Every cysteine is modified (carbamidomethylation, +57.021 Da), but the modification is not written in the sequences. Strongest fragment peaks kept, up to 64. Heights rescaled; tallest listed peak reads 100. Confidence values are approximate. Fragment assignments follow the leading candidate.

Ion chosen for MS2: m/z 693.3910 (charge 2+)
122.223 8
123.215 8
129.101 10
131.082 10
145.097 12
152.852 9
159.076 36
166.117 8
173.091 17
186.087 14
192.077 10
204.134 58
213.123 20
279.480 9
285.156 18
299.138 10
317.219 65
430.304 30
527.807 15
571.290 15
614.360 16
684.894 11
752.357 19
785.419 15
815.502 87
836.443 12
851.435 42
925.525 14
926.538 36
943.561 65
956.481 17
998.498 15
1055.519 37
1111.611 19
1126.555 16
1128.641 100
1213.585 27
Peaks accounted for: 204.134 (y_2 +GK); 317.219 (y_3 +L); 430.304 (y_4 +I); 815.502 (y_8); 943.561 (y_9 +Q); 1128.641 (y_11 +GQ); 614.360 (y_12++ +V); 159.076 (b_2 +SA); 571.290 (b_6); 956.481 (b_10); 129.101 (y_1-H2O); 926.538 (y_9-NH3); 1111.611 (y_11-NH3); 131.082 (a_2); 186.087 (GQ internal); 285.156 (VGQ internal)
Match: SAVGQQGSQIILGK
Confidence in the match: confident, 99%
Modified residues: none
Formula: C59H104N18O20
Monoisotopic mass: 1384.7674 Da
Mass error: +0.0 ppm
Matched intensity: 64%
Backbone bonds with an ion: 7 of 13
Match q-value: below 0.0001
Peptide ends: one end was not made by the enzyme

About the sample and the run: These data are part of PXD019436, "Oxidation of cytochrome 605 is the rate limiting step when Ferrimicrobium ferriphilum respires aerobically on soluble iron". Sample: Ferrimicrobium acidiphilum DSM 19497. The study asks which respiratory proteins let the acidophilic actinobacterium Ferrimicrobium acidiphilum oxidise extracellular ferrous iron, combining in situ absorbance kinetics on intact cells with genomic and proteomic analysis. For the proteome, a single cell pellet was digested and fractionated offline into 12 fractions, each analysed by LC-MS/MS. Recorded for this sample: strain: DSM 19497; material: cells. The proteins had been digested by trypsin. The mass spectrometer used was Orbitrap Fusion, with HCD as the fragmentation method.